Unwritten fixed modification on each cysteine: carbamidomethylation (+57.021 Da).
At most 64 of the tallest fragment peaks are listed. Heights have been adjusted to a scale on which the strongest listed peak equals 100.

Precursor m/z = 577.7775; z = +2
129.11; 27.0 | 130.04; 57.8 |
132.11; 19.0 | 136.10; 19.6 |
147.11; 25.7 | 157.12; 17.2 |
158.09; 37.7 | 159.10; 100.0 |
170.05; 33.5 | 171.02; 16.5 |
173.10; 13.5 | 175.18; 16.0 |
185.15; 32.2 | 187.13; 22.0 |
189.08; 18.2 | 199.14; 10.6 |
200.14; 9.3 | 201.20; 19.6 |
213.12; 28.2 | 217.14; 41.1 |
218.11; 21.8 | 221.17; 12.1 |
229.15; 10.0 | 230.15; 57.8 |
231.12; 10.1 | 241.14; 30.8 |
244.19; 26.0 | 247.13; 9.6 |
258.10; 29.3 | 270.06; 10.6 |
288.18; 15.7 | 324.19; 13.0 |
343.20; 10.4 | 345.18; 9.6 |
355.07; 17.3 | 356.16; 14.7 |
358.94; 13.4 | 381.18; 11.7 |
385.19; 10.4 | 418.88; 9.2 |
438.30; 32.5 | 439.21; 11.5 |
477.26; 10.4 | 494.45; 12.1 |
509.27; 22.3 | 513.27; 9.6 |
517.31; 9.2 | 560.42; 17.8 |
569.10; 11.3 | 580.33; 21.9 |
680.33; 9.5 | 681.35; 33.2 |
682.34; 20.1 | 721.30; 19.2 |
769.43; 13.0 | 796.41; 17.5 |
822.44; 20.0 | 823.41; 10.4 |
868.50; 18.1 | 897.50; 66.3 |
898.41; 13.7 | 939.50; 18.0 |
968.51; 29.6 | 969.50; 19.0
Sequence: WATDTAAGYAK [0.99]
Modifications: none; Formula: C52H75N13O17; Precursor error: +0.1 ppm; Bond coverage: 10 of 10; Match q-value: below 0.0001; From protein: Acyl-CoA dehydrogenase FadE6 (fadE6, I7FDS5); Position in protein: 232-242; Protein's organism: Mycolicibacterium smegmatis; Neutral mass: 1153.540 Da; Residues whose order the peaks leave open: none
Fragment matches: 147.11 (y1 +K); 218.11 (y2 +A); 381.18 (y3 +Y); 438.30 (y4 +G); 509.27 (y5 +A); 580.33 (y6 +A); 681.35 (y7 +T); 796.41 (y8 +D); 897.50 (y9 +T); 968.51 (y10 +A); 258.10 (b2 +WA); 129.11 (y1-H2O); 130.04 (y1-NH3); 230.15 (a2); 136.10 (imm. Y); 439.21 (y4 isotope); 898.41 (y9 isotope); 969.50 (y10 isotope)

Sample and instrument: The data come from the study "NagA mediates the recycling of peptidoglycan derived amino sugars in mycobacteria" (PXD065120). The sample comes from Mycolicibacterium smegmatis. Recorded for this sample: material: whole cells; medium: Middlebrook 7H9; time: mid-exponential phase (OD600 0.8); genotype: nagA deletion mutant. Proteins were cut into peptides with trypsin. Spectra were acquired on Orbitrap Fusion. Fragment tolerance: 0.5 m/z.